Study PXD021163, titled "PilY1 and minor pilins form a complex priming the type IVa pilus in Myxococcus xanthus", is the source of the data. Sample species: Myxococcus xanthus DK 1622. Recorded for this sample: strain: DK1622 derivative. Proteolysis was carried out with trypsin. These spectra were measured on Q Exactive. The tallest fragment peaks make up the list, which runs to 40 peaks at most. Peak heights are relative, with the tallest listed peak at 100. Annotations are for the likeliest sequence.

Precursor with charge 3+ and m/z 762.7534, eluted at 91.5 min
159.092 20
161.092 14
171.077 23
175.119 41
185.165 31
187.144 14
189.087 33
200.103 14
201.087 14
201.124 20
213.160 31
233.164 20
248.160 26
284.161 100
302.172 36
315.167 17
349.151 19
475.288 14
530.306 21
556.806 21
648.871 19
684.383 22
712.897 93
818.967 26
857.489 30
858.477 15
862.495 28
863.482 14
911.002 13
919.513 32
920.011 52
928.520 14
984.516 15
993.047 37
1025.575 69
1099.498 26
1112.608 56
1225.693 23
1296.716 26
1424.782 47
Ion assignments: y2+ = 248.160, y5+ = 475.288, y8+ = 857.489, y9+ = 928.520, y10+ = 1025.575, y11+ = 1112.608, y11++ = 556.806, y12+ = 1225.693, y13+ = 1296.716, y13++ = 648.871, y14++ = 684.383, y15+ = 1424.782, y15++ = 712.897, y17++ = 818.967, y18++ = 862.495, y19++ = 919.513, y20++ = 993.047, b2+ = 189.087, b3+ = 302.172, y4-NH3++ = 201.124, y19-NH3++ = 911.002, b2-H2O+ = 171.077, b3-H2O+ = 284.161, a2+ = 161.092, int. LV-CO = 185.165, int. GAA = 200.103, int. LV = 213.160, int. NSL = 315.167, int. FNS = 349.151, y19++ 13C = 920.011
Candidates:
1) STLFNSLVGAALSPARPEGGLTK (99%)
Mods: none | Molecular formula: C101H168N28O32 | Calculated mass: 2285.2379 Da | Matched intensity: 83% | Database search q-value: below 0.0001 | Protein: G domain-containing protein (MXAN_6892, Q1CX66) | Location: 76-98 | Order not shown by the fragments: S1-T2, L7-V8, R16-E18, G19-L21, T22-K23